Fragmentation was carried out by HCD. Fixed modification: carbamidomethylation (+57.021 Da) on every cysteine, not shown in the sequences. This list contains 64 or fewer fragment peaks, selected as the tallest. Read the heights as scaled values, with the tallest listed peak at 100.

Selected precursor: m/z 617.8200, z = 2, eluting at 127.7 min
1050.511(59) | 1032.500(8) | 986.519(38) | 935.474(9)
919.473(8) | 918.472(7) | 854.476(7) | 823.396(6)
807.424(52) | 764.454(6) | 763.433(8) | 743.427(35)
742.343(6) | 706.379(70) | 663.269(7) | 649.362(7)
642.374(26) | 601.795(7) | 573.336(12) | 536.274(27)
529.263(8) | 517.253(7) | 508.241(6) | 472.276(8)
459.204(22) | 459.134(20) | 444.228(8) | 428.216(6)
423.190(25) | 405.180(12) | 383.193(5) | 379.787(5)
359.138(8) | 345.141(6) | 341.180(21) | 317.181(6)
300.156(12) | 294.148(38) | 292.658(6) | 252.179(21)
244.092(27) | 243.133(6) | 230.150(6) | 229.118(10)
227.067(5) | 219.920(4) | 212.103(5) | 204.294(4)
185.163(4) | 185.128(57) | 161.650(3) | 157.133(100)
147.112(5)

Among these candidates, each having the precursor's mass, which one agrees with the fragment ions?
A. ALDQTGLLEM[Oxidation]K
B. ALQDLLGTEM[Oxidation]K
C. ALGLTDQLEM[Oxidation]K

A, that is, ALDQTGLLEM[Oxidation]K.

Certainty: 99%
Peaks accounted for: 157.133: a2 | 706.379: y6 | 1050.511: y9 | 185.128: b2 | 807.424: y7 | 986.519: y9-CH4SO | 294.148: y2 | 743.427: y7-CH4SO | 244.092: int. DQ | 536.274: y4 | 423.190: y3 | 405.180: y3-H2O | 300.156: b3 | 229.118: int. LD | 935.474: y8 | 919.473: y8-NH3 iso1 | 1032.500: y9-H2O | 529.263: b5 | 472.276: y4-CH4SO | 649.362: y5 | 918.472: y8-NH3 | 517.253: y9-NH3++ | 345.141: int. DQT | 230.150: y2-CH4SO | 428.216: b4 | 243.133: int. LE | 147.112: y1